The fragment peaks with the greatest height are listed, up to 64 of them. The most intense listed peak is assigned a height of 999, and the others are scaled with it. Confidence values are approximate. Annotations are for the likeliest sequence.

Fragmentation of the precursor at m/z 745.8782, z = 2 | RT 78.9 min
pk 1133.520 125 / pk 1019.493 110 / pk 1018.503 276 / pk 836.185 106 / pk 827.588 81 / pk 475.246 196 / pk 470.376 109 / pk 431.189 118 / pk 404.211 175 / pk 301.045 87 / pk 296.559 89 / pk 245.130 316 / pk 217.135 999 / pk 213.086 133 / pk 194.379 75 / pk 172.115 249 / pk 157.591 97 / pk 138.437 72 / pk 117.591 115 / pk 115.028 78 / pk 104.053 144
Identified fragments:
404.211  y4
475.246  y5 +A
1018.503  y10
245.130  b2 +MI
217.135  a2
213.086  internal-DP
104.053  imm M
ID: MIIDPDFALAGAEK, probability 0.90
Theoretical neutral mass: 1489.7487 Da | Bond coverage: 4 of 13 | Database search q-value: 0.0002 | Neutral mass: 1489.742 Da

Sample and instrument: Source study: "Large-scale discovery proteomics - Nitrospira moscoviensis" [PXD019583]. Sample: Nitrospira moscoviensis. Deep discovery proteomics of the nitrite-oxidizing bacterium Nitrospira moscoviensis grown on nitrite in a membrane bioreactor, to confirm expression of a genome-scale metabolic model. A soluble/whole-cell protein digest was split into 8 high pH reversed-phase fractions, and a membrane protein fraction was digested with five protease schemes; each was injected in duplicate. The sample: run type: fraction series; strain: M-1; genome: NZ_CP011801.1; material: cells; medium: NOB mineral salts medium with nitrite; setting: membrane bioreactor, steady state; extract: soluble protein fraction, high pH reversed-phase fractionated; fraction: high pH fraction 5. The digestion used trypsin. Acquisition instrument: Q Exactive.